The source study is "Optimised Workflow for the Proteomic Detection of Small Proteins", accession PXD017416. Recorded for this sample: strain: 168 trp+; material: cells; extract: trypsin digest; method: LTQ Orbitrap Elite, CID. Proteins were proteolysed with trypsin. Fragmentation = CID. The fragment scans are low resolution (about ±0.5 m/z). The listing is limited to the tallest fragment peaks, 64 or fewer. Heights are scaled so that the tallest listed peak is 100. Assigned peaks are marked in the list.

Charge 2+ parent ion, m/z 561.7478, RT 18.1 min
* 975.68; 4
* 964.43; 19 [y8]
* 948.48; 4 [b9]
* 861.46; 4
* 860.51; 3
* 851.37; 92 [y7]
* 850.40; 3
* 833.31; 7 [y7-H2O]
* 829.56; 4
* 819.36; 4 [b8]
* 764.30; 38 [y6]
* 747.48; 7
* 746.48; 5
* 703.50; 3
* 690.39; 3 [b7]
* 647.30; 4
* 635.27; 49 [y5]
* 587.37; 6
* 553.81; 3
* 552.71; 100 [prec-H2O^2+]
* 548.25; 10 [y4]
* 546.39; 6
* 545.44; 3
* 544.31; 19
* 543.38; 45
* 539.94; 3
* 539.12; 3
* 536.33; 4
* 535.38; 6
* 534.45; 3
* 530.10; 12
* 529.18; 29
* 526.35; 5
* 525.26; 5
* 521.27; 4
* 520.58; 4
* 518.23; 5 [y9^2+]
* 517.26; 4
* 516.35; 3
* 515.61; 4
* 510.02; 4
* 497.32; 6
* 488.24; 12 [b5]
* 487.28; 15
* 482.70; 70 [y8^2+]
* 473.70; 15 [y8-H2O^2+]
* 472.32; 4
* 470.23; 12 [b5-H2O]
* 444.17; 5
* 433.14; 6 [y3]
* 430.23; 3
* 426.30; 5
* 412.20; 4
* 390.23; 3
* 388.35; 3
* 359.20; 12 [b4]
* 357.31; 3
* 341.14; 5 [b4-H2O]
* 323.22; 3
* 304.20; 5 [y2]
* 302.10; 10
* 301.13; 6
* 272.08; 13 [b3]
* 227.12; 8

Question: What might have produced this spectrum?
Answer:
#1 SALSESDEER (confident)

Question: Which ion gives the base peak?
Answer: Identity of m/z 552.71: prec-H2O^2+ - the whole peptide after loss of water.

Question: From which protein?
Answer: Chromosome partition protein Smc (smc, P51834), residues 757 to 766.

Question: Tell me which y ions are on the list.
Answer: y2, y3, y4, y5, y6, y7, y8 and y9.